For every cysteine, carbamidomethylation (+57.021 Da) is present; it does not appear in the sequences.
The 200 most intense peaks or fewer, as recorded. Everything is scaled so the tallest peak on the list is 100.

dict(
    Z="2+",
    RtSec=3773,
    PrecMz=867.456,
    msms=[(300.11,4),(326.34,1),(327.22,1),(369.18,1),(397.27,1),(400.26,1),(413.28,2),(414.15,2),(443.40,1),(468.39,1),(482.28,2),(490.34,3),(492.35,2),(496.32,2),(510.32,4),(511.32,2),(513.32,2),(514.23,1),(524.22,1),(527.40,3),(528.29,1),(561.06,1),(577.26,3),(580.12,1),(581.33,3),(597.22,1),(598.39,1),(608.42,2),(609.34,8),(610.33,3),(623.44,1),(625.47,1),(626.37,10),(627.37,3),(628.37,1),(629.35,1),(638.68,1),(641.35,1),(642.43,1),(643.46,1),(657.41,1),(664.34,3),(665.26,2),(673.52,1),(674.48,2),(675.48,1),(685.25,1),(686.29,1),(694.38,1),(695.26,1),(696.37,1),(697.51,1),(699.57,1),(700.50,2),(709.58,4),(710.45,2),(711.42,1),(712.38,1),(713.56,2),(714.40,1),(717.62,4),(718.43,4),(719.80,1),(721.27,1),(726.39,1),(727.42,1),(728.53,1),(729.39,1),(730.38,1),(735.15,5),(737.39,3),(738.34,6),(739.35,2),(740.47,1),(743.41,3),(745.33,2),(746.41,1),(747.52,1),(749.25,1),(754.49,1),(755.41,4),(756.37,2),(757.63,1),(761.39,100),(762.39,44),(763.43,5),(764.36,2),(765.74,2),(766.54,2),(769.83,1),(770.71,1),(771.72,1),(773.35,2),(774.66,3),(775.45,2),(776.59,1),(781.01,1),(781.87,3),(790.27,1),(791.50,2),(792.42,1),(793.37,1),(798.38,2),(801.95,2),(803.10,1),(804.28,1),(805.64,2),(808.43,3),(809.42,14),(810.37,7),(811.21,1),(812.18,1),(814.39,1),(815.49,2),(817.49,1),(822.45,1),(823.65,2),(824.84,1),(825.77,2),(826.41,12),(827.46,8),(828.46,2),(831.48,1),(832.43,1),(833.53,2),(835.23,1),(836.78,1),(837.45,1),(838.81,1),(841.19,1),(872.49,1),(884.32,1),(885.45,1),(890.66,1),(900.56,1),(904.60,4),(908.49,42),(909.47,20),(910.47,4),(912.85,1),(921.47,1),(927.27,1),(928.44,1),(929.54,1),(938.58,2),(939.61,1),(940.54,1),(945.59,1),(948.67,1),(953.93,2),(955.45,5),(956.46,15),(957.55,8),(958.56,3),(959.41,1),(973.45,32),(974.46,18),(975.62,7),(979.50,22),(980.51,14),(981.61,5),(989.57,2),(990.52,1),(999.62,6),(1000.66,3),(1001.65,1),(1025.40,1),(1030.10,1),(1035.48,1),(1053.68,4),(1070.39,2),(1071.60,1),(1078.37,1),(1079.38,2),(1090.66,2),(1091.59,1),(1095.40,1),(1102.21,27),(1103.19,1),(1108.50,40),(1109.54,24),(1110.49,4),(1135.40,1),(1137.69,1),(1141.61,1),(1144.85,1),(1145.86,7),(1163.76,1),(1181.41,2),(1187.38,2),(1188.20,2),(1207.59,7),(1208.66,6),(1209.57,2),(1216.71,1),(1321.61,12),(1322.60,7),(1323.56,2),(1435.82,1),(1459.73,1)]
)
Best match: DALLNVEAFPSSTITR, 99%
PTMs: none; Formula: C76H124N20O26; Explained intensity: 64%; Bond coverage: 9 of 15; From protein: Membrane-bound acid phosphatase (TCDM_06401, V5BL75); Location: 146-161; Protein's organism: Trypanosoma cruzi; Observed mass: 1732.897 Da; Residues whose order the peaks leave open: D1-L3, S12-R16
Fragment annotation: 577.26 = y5, 664.34 = y6, 761.39 = y7, 908.49 = y8, 979.50 = y9, 1108.50 = y10, 1207.59 = y11, 1321.61 = y12, 300.11 = b3, 527.40 = b5, 626.37 = b6, 755.41 = b7, 826.41 = b8, 973.45 = b9, 743.41 = y7-H2O, 510.32 = b5-NH3, 609.34 = b6-NH3, 737.39 = b7-H2O, 738.34 = b7-NH3, 808.43 = b8-H2O, 809.42 = b8-NH3, 955.45 = b9-H2O, 956.46 = b9-NH3, 610.33 = b6-NH3 iso1, 627.37 = b6 iso1, 665.26 = y6 iso1, 739.35 = b7-NH3 iso1, 756.37 = b7 iso1, 762.39 = y7 iso1, 810.37 = b8-NH3 iso1, 827.46 = b8 iso1, 909.47 = y8 iso1, 957.55 = b9-NH3 iso1, 974.46 = b9 iso1, 980.51 = y9 iso1, 1109.54 = y10 iso1, 1208.66 = y11 iso1, 1322.60 = y12 iso1

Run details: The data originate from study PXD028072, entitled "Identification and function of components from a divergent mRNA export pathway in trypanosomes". Sample origin: Trypanosoma cruzi Dm28c. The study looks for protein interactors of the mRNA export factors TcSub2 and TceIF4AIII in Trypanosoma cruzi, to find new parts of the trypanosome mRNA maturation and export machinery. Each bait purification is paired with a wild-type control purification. Digestion: trypsin. These spectra were measured on LTQ Orbitrap XL ETD. MS2 resolution: low (0.5 m/z tolerance).